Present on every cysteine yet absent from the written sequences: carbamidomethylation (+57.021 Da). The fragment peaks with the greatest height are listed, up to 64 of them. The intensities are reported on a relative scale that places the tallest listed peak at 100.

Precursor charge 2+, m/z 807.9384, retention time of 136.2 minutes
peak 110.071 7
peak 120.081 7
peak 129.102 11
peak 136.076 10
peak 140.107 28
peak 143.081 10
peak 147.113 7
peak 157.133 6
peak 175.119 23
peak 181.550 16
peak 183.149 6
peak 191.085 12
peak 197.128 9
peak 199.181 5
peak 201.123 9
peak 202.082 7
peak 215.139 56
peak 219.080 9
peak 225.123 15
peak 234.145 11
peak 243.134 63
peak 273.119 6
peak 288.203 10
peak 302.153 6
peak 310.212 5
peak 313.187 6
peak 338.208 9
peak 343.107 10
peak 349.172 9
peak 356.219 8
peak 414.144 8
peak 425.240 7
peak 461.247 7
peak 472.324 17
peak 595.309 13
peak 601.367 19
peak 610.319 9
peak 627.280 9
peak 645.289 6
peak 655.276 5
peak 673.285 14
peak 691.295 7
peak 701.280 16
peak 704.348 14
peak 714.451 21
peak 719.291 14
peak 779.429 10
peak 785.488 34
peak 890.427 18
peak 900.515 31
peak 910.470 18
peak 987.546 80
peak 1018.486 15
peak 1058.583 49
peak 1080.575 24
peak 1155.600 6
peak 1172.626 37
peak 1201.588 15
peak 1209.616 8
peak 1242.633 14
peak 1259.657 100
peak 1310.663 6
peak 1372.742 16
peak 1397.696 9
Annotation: y1 (175.119), y2 (288.203), y3 (472.324), y4 (601.367), y5 (714.451), y6 (785.488), y7 (900.515), y8 (987.546), y9 (1058.583), y10 (1172.626), y11 (1259.657), y12 (1372.742), b2 (243.134), b3 (356.219), y10-NH3 (1155.600), y11-NH3 (1242.633), b2-H2O (225.123), b3-H2O (338.208), b4-H2O (425.240), b6-H2O (610.319), a2 (215.139), internal IS (201.123), internal SN (202.082), internal SNA (273.119)
Proposed peptide: ELISNASDALEK[Propionyl]LR
Reliability: 0.90
Modifications: propionylation on K12
Elemental formula: C69H119N19O25
Calculated mass: 1613.8625 Da
Share of listed intensity explained: 60%
Cleavages seen: 12 of 13
Source protein: Heat shock protein 75 kDa, mitochondrial (TRAP1, Q12931)
Species: Homo sapiens

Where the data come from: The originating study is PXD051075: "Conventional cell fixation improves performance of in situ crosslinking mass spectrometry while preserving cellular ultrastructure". The study's record names Escherichia coli and Homo sapiens. Recorded for this sample: strain: A549; material: cells; treatment: 4% formaldehyde fixation; dose: 1 mM labeling reagent; time: 30 min labeling; medium: Ham's F-12K with 10% FBS. The peptides result from digestion with trypsin. Data were collected with HCD fragmentation on Orbitrap Eclipse.